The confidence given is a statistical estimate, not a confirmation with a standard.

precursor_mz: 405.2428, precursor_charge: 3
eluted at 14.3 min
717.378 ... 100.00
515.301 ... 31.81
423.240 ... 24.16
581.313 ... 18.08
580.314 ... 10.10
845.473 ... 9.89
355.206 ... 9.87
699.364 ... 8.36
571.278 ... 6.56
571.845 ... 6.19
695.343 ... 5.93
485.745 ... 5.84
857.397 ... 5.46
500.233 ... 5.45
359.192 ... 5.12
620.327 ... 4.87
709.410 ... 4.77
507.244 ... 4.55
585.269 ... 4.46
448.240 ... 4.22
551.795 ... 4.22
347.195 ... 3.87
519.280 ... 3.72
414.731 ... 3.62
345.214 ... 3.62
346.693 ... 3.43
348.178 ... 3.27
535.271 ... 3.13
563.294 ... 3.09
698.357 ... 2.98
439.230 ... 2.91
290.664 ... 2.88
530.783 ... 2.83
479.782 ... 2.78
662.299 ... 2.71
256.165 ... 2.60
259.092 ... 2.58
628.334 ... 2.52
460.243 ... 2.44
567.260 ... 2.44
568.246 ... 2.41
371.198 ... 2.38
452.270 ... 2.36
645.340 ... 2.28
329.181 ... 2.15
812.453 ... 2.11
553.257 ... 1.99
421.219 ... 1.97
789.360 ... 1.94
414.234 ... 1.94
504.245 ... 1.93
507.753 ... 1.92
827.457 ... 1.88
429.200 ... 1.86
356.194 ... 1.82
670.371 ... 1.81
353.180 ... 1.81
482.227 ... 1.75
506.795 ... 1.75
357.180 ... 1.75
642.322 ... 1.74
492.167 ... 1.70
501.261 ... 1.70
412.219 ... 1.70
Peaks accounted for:
| m/z | ion |
|---|---|
| 717.378 | y7 |
| 515.301 | y10++ |
| 423.240 | y8++ |
| 845.473 | y8 |
| 699.364 | y7-H2O |
| 571.845 | y11++ |
| 500.233 | int(PTATE) |
| 359.192 | y7++ |
| 620.327 | y6 |
| 448.240 | y4 |
| 347.195 | y3 |
| 519.280 | y5 |
| 414.731 | y8-NH3++ |
| 479.782 | y9++ |
| 256.165 | b3 |
| 329.181 | y3-H2O |
| 414.234 | y8-H2O++ |
| 827.457 | y8-H2O |
| 501.261 | y5-H2O |
Putative IDs:
1) ALALKPTATEAK (confidence 99%)
Chemical formula: C54H96N14O17 | Intensity explained: 58% | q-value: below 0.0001 | Protein match: Response regulator (MXAN_2050, Q1DAP4) | Residues: 833-844 | Protein's organism: Myxococcus xanthus

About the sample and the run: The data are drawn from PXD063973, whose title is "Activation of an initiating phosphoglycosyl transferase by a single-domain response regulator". The sample was obtained from Myxococcus xanthus DK 1622. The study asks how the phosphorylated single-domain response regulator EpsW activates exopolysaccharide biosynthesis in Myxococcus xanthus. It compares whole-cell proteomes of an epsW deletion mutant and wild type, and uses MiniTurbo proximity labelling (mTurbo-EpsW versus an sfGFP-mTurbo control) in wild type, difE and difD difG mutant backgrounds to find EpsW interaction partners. Experimental condition: strain: DK1622 background; material: cells. The protein sample was treated with trypsin for digestion. Instrument: Orbitrap Exploris 480, HCD.